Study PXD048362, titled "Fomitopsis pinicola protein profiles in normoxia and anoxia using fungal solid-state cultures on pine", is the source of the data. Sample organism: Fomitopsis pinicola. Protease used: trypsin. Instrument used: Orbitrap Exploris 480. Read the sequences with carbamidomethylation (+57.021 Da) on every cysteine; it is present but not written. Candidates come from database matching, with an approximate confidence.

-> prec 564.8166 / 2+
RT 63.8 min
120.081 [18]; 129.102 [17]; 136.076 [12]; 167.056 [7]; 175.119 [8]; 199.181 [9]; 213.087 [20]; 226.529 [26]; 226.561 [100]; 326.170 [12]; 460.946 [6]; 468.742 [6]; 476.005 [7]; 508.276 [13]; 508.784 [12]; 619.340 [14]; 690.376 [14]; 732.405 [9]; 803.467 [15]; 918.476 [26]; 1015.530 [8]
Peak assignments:
y1	175.119
y5	619.340
y6	690.376
y7	803.467
y8	918.476
y9	1015.530
y9^2+	508.276
b3	326.170
Best match: LPDLAEITTR, confident, 99%
Molecular formula: C49H85N13O17
Theoretical neutral mass: 1127.6186 Da
Precursor mass error: +0.0 ppm
Share of listed intensity explained: 31%
Backbone bonds with an ion: 6 of 9
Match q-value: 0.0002
Measured neutral mass: 1127.619 Da